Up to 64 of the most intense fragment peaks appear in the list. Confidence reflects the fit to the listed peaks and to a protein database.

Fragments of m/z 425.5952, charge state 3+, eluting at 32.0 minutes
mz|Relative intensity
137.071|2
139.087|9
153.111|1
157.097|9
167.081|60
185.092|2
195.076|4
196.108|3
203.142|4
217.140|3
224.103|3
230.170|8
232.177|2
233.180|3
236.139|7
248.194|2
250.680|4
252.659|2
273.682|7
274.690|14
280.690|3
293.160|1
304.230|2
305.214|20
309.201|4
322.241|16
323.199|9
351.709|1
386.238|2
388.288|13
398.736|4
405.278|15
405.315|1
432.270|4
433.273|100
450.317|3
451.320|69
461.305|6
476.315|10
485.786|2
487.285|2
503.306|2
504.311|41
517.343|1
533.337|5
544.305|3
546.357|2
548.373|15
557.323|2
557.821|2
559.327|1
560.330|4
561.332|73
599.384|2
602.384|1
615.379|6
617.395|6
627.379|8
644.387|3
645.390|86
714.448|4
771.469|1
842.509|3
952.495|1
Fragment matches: 451.32: y1 +K[TMTpro], 548.37: y2 +P, 274.69: y2(2+), 617.40: y3 +S[Dehydrated], 309.20: y3(2+), 714.45: y4 +P, 771.47: y5 +G, 386.24: y5(2+), 842.51: y6 +A, 433.27: b1 +[TMTpro]-Q, 504.31: b2 +A, 561.33: b3 +G, 599.38: y3-18, 487.29: b2-17, 544.31: b3-17, 405.28: a1, 476.32: a2, 533.34: a3, 139.09: internal PS[Dehydrated]-28, 167.08: internal PS[Dehydrated], 224.10: internal GPS[Dehydrated], 305.21: tag ion
Best candidate: [TMTpro]-QAGPS[Dehydrated]PK[TMTpro]
Posterior probability: 0.90
Elemental formula: C45[13C]14H97N11[15N]4O15
Monoisotopic mass: 1273.7640 Da
Explained intensity: 65%
Backbone bonds with an ion: 6 of 6
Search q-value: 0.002
From protein: Protein dispatched homolog 2 (DISP2, A7MBM2)
Species: Homo sapiens
Observed mass: 1273.764 Da
Residues whose order the peaks leave open: none

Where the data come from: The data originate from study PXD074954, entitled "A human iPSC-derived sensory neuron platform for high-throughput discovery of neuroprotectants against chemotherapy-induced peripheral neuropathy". The sample analysed here came from Homo sapiens. Recorded for this sample: run type: fraction series; extract: Fe-NTA phosphopeptide enrichment; fraction: 20. Protein cleavage by trypsin. Mass spectrometer Orbitrap Ascend, fragmentation HCD.